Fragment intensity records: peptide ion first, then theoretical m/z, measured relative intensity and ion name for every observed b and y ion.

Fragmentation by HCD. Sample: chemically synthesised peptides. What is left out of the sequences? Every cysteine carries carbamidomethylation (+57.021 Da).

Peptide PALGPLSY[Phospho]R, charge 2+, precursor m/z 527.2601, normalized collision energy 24
ion 169.097: 759 b2
ion 175.119: 30 y1
ion 282.181: 470 b3
ion 339.203: 350 b4
ion 358.162: 150 y5++
ion 386.673: 90 y6++
ion 418.149: 40 y2
ion 443.215: 270 y7++
ion 478.734: 60 y8++
ion 505.181: 120 y3
ion 549.340: 60 b6
ion 618.265: 40 y4
ion 636.372: 20 b7
ion 715.317: 669 y5
ion 772.339: 999 y6
ion 885.423: 679 y7
ion 956.460: 200 y8

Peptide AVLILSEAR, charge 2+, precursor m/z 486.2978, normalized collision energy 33
ion 171.113: 370 b2
ion 175.119: 170 y1
ion 246.156: 80 y2
ion 284.197: 320 b3
ion 288.161: 10 y5++
ion 375.199: 50 y3
ion 397.281: 50 b4
ion 462.231: 370 y4
ion 575.315: 999 y5
ion 688.399: 549 y6
ion 801.483: 500 y7

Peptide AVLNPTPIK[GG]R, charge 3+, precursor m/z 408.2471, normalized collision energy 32
ion 171.113: 410 b2
ion 175.119: 80 y1
ion 284.197: 50 b3
ion 314.200: 140 y4++
ion 398.240: 60 b4
ion 413.251: 50 y6++
ion 417.257: 60 y2
ion 530.341: 70 y3
ion 627.394: 999 y4
ion 728.441: 40 y5
ion 825.494: 150 y6
ion 939.537: 20 y7

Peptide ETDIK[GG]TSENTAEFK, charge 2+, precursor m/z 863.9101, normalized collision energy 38
ion 147.113: 340 y1
ion 231.098: 60 b2
ion 294.181: 739 y2
ion 346.124: 500 b3
ion 423.224: 250 y3
ion 459.209: 50 b4
ion 494.261: 340 y4
ion 595.309: 240 y5
ion 634.810: 60 y10++
ion 691.352: 60 y11++
ion 701.346: 20 b5
ion 709.352: 260 y6
ion 838.394: 170 y7
ion 925.426: 629 y8
ion 1018.469: 30 b8
ion 1026.474: 999 y9
ion 1268.612: 310 y10

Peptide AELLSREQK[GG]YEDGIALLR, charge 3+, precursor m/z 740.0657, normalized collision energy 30
ion 175.119: 140 y1
ion 201.087: 739 b2
ion 288.203: 70 y2
ion 314.171: 450 b3
ion 401.287: 80 y3
ion 427.255: 40 b4
ion 472.324: 310 y4
ion 525.285: 10 y9++
ion 585.317: 100 b9++
ion 585.408: 60 y5
ion 642.430: 639 y6
ion 646.354: 70 y10++
ion 666.849: 40 b10++
ion 670.388: 90 b6
ion 710.383: 30 y11++
ion 731.370: 40 b11++
ion 757.457: 619 y7
ion 788.884: 30 b12++
ion 799.431: 100 b7
ion 817.394: 20 b13++
ion 852.955: 120 y13++
ion 873.936: 20 b14++
ion 886.499: 579 y8
ion 896.471: 999 y14++
ion 909.455: 20 b15++
ion 927.489: 270 b8
ion 953.013: 949 y15++
ion 1009.555: 949 y16++
ion 1049.563: 400 y9
ion 1074.076: 60 y17++
ion 1169.627: 70 b9
ion 1291.700: 30 y10

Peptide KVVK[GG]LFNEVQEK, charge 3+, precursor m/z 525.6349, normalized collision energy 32
ion 147.113: 120 y1
ion 228.171: 90 b2
ion 276.155: 150 y2
ion 285.192: 80 b4++
ion 327.239: 170 b3
ion 341.734: 20 b5++
ion 404.214: 240 y3
ion 415.268: 10 b6++
ion 447.222: 30 y7++
ion 503.282: 559 y4
ion 536.811: 10 b8++
ion 569.377: 210 b4
ion 624.833: 80 y9++
ion 632.325: 450 y5
ion 674.367: 40 y10++
ion 682.461: 410 b5
ion 746.368: 999 y6
ion 829.529: 90 b6
ion 893.436: 420 y7
ion 943.572: 20 b7
ion 1006.520: 160 y8
ion 1072.615: 20 b8
ion 1248.658: 20 y9

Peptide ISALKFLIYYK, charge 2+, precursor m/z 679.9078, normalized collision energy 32
ion 147.113: 539 y1
ion 201.123: 230 b2
ion 272.160: 549 b3
ion 310.176: 709 y2
ion 385.245: 120 b4
ion 473.239: 529 y3
ion 487.789: 160 y7++
ion 513.340: 50 b5
ion 544.331: 120 y8++
ion 579.850: 330 y9++
ion 586.324: 240 y4
ion 623.366: 999 y10++
ion 660.408: 230 b6
ion 699.408: 230 y5
ion 773.492: 370 b7
ion 846.476: 839 y6
ion 886.576: 320 b8
ion 974.571: 649 y7
ion 1049.639: 250 b9
ion 1087.655: 240 y8
ion 1158.692: 230 y9
ion 1212.703: 70 b10
ion 1245.724: 200 y10

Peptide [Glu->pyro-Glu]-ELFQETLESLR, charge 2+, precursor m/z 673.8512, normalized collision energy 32
ion 175.119: 230 y1
ion 288.203: 60 y2
ion 372.192: 230 b3
ion 375.235: 410 y3
ion 500.250: 100 b4
ion 504.278: 450 y4
ion 617.362: 480 y5
ion 629.293: 110 b5
ion 718.409: 959 y6
ion 730.341: 90 b6
ion 847.452: 999 y7
ion 975.511: 280 y8

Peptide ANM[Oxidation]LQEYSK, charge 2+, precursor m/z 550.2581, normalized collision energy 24
ion 147.113: 180 y1
ion 186.087: 460 b2
ion 234.145: 400 y2
ion 333.123: 649 b3
ion 397.208: 350 y3
ion 446.207: 190 b4
ion 457.718: 639 y7++
ion 514.740: 599 y8++
ion 526.251: 589 y4
ion 574.265: 110 b5
ion 654.309: 949 y5
ion 703.308: 90 b6
ion 767.393: 999 y6
ion 866.371: 80 b7
ion 914.429: 869 y7
ion 953.403: 40 b8
ion 1028.472: 30 y8

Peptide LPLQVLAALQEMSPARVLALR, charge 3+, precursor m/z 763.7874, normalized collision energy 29
ion 175.119: 50 y1
ion 211.144: 210 b2
ion 324.228: 70 b3
ion 448.295: 30 y8++
ion 452.287: 150 b4
ion 491.811: 30 y9++
ion 551.355: 160 b5
ion 557.332: 60 y10++
ion 621.853: 20 y11++
ion 664.439: 40 b6
ion 685.882: 100 y12++
ion 735.476: 20 b7
ion 742.424: 190 y13++
ion 777.943: 340 y14++
ion 806.513: 30 b8
ion 813.461: 659 y15++
ion 870.003: 999 y16++
ion 919.538: 779 y17++
ion 983.567: 619 y18++
ion 1001.580: 20 b19++
ion 1040.109: 500 y19++
ion 1088.635: 100 y20++

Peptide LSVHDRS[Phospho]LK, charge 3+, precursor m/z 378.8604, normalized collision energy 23
ion 147.113: 30 y1
ion 201.123: 70 b2
ion 260.197: 30 y2
ion 349.665: 10 y5++
ion 418.195: 140 y6++
ion 438.192: 10 b7++
ion 467.729: 270 y7++
ion 511.245: 999 y8++
ion 583.296: 20 y4
ion 698.323: 20 y5

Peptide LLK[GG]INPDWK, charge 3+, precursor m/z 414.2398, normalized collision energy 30
ion 147.113: 140 y1
ion 227.175: 150 b2
ion 235.160: 60 b3++
ion 273.140: 539 y4++
ion 333.192: 999 y2
ion 448.219: 200 y3
ion 469.313: 400 b3
ion 507.772: 40 y7++
ion 545.272: 999 y4
ion 564.314: 30 y8++
ion 582.397: 130 b4
ion 659.315: 200 y5
ion 772.399: 120 y6

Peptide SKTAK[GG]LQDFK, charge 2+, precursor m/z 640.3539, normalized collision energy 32
ion 147.113: 300 y1
ion 216.134: 639 b2
ion 294.181: 759 y2
ion 317.182: 140 b3
ion 388.219: 50 b4
ion 409.208: 180 y3
ion 532.790: 50 y8++
ion 537.267: 170 y4
ion 596.838: 120 y9++
ion 630.357: 210 b5
ion 650.351: 370 y5
ion 743.441: 140 b6
ion 871.500: 70 b7
ion 892.489: 310 y6
ion 963.526: 490 y7
ion 986.527: 390 b8
ion 1064.573: 999 y8
ion 1133.595: 100 b9

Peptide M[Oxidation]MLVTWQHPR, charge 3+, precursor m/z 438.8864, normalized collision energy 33
ion 175.119: 260 y1
ion 205.119: 80 y3++
ion 272.172: 839 y2
ion 279.083: 320 b2
ion 362.188: 80 y5++
ion 392.167: 130 b3
ion 409.231: 669 y3
ion 412.712: 310 y6++
ion 462.246: 130 y7++
ion 491.236: 40 b4
ion 518.788: 50 y8++
ion 537.289: 599 y4
ion 592.283: 40 b5
ion 723.369: 490 y5
ion 824.416: 999 y6
ion 923.485: 300 y7
ion 1036.569: 30 y8